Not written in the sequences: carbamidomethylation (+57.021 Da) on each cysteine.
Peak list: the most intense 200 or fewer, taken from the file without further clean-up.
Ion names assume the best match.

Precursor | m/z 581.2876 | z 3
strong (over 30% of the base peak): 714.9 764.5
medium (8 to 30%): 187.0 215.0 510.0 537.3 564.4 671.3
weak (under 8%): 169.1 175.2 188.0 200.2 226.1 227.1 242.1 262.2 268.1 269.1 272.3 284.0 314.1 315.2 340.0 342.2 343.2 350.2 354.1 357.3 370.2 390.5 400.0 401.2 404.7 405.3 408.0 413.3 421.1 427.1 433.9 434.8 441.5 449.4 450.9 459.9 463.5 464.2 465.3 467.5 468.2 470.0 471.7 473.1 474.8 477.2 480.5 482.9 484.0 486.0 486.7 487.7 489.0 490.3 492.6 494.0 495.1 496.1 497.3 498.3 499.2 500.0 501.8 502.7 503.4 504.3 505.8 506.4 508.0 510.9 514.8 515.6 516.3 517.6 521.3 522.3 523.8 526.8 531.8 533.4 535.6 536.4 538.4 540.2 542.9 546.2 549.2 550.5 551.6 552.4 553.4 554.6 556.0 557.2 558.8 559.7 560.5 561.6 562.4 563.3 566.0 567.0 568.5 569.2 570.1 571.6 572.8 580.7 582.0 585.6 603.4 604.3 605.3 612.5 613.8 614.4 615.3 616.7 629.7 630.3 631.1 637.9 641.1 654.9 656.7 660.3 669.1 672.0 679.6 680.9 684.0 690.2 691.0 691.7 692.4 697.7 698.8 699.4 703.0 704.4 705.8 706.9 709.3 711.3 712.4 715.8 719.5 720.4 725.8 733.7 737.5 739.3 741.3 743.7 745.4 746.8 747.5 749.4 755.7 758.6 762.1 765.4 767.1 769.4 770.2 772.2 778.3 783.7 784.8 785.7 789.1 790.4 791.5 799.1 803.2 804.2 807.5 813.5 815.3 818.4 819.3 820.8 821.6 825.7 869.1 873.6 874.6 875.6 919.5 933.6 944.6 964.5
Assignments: 187.0 is a2, 215.0 is b2, 314.1 is b3, 482.9 is y8(2+), 510.0 is y13(3+), 564.4 is y9(2+), 613.8 is y10(2+), 615.3 is b6, 671.3 is y11(2+), 714.9 is y12(2+), 764.5 is y13(2+)
Best candidate: DVVSDVYPQALHNER, 99%
Precursor error: -1.2 ppm | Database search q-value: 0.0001 | Organism: Trypanosoma brucei | Residues whose order the peaks leave open: D1-V2, P8-R15

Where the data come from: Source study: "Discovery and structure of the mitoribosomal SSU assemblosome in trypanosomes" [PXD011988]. The sample was obtained from Trypanosoma brucei brucei TREU927. Experimental condition: strain: TREU927; material: affinity-purified mitoribosomal small subunit assembly intermediate. Protein digestion was performed with trypsin. Which instrument? LTQ Orbitrap Elite. MS2 resolution: low (0.5 m/z tolerance).